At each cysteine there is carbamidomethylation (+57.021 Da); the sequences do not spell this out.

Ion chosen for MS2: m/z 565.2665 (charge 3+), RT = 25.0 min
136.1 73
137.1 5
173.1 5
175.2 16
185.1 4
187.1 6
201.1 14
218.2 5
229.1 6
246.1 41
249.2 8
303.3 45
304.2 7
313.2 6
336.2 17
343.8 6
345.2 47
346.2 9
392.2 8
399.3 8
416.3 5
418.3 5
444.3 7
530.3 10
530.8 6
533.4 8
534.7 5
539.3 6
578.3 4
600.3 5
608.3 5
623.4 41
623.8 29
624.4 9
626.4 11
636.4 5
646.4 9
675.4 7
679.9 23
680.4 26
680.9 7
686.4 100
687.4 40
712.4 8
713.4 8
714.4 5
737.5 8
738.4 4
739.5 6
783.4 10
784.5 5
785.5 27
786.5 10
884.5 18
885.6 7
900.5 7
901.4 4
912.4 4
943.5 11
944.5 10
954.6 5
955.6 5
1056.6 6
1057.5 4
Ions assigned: 175.2 [y1] | 303.3 [y2] | 418.3 [y3] | 533.4 [y4] | 646.4 [y5] | 783.4 [y6] | 912.4 [y7] | 530.3 [y8²⁺] | 623.4 [y10²⁺] | 679.9 [y11²⁺] | 173.1 [b2] | 336.2 [b3] | 136.1 [imm(Y)] | 784.5 [y6 13C]
Peptide call: DGYIGEFEHIDDKR - firm
PTMs: none
Molecular formula: C74H108N20O26
Calculated mass: 1692.7744 Da
Mass error: +2.0 ppm
Intensity explained: 31%
Backbone bonds with an ion: 11 of 13
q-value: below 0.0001
Taxon: Nitrosopumilus maritimus

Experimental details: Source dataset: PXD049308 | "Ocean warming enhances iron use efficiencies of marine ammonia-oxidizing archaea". Taxon: Nitrosopumilus maritimus SCM1. Sample details: strain: SCM1; material: whole cells; medium: trace metal clean medium with 1 mM ammonia. Proteolytic enzyme: trypsin. Instrument: Orbitrap Fusion. Fragment masses are of low resolution, good to about 0.5 m/z.